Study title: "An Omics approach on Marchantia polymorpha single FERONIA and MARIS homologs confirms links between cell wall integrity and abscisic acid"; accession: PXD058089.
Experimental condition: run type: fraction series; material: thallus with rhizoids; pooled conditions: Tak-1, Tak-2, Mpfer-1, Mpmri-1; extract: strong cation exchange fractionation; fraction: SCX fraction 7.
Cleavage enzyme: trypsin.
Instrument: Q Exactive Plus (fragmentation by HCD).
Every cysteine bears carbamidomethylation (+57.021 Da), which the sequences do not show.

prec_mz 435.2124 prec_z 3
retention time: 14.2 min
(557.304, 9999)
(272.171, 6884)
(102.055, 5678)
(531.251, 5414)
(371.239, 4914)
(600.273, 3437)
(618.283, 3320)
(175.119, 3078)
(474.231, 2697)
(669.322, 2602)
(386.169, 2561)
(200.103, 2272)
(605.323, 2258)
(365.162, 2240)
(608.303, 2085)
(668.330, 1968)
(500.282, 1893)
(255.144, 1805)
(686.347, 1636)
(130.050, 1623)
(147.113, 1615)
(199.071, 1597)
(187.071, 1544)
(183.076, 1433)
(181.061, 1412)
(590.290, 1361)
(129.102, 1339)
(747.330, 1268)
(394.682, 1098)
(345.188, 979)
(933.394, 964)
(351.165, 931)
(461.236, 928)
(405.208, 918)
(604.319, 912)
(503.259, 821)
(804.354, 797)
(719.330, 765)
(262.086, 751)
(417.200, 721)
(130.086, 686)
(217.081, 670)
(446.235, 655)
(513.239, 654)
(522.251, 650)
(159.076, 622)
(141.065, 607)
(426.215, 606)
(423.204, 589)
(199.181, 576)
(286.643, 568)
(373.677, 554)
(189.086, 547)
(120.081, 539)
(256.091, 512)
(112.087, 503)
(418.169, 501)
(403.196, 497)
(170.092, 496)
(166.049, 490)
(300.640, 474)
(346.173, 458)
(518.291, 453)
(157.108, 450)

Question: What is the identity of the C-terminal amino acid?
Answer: Residue: arginine (R).

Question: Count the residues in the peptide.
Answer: Residues: 12.

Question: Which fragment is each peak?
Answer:
y1 +R 175.119
y2 +P 272.171
y3 +V 371.239
y4 +E 500.282
y5 +G 557.304
y6 +E 686.347
b3 +RTS 345.188
b4 +E 474.231
b5 +G 531.251
b6 +S 618.283
b7 +E 747.330
b8 +G 804.354
b9 +E 933.394
y1-H2O 157.108
y2-NH3 255.144
y6-H2O 668.330
y6-NH3 669.322
b5-H2O 513.239
b6-H2O 600.273
b6-H2O^2 300.640
b7-H2O^2 365.162
a4 446.235
a5 503.259
a6 590.290
a7 719.330
EG-CO internal 159.076
EG internal 187.071
TS internal 189.086
SE-H2O internal 199.071
SE internal 217.081
immonium E 102.055
immonium R-NH3 112.087

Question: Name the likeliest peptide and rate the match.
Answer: RTSEGSEGEVPR
Confidence: 99%

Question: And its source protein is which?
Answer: non-specific serine/threonine protein kinase (AXG93_2587s1380, A0A176WSA1), residues 266 to 277.

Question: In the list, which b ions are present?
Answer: b3, b4, b5, b6, b7, b8 and b9.

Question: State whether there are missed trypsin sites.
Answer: 1; cleavage was missed after R1.